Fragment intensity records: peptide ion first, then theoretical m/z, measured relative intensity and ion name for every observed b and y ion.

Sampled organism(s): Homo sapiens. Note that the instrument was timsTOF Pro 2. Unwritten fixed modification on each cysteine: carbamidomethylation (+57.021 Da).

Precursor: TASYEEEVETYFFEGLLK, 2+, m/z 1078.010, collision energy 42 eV
	(260.124; 75) (b3)
	(373.281; 55) (y3)
	(430.302; 42) (y4)
	(552.230; 63) (b5)
	(559.345; 9) (y5)
	(681.273; 53) (b6)
	(706.413; 54) (y6)
	(810.315; 9) (b7)
	(853.482; 9) (y7)
	(909.384; 78) (b8)
	(1016.545; 41) (y8)
	(1038.426; 46) (b9)
	(1117.593; 100) (y9)
	(1139.474; 35) (b10)
	(1246.635; 28) (y10)
	(1345.704; 40) (y11)
	(1603.789; 27) (y13)

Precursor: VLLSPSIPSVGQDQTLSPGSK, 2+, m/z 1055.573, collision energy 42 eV
	(213.160; 81) (b2)
	(326.244; 55) (b3)
	(388.219; 100) (y4)
	(413.276; 52) (b4)
	(475.251; 59) (y5)
	(510.329; 58) (b5)
	(588.335; 60) (y6)
	(597.361; 45) (b6)
	(710.445; 65) (b7)
	(932.468; 18) (y9)
	(993.598; 30) (b10)
	(1060.527; 34) (y10)
	(1117.548; 26) (y11)
	(1400.702; 30) (y14)

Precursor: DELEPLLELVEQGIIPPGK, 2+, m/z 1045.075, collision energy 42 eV
	(301.187; 41) (y3)
	(358.161; 19) (b3)
	(398.240; 100) (y4)
	(487.203; 12) (b4)
	(511.324; 12) (y5)
	(584.256; 35) (b5)
	(681.429; 12) (y7)
	(697.340; 14) (b6)
	(809.488; 25) (y8)
	(810.424; 22) (b7)
	(938.531; 9) (y9)
	(939.467; 17) (b8)
	(1037.599; 29) (y10)
	(1052.551; 24) (b9)
	(1151.619; 19) (b10)
	(1279.726; 10) (y12)
	(1280.662; 15) (b11)
	(1408.721; 9) (b12)
	(1578.826; 9) (b14)
	(1602.947; 29) (y15)
	(1691.910; 4) (b15)

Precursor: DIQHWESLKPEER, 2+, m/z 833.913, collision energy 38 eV
	(357.177; 47) (b3)
	(494.236; 59) (b4)
	(530.257; 91) (y4)
	(658.352; 83) (y5)
	(680.315; 90) (b5)
	(771.436; 47) (y6)
	(809.358; 13) (b6)
	(858.468; 84) (y7)
	(896.390; 59) (b7)
	(987.511; 67) (y8)
	(1009.474; 100) (b8)
	(1173.590; 53) (y9)

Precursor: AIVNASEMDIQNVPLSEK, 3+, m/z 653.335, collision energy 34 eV
	(284.197; 13) (b3)
	(363.187; 23) (y3)
	(398.240; 31) (b4)
	(469.277; 42) (b5)
	(573.324; 41) (y5)
	(672.393; 33) (y6)
	(685.352; 27) (b7)
	(786.436; 27) (y7)
	(816.392; 57) (b8)
	(837.904; 100) (y15++)
	(914.494; 13) (y8)
	(931.419; 39) (b9)
	(1273.646; 21) (y11)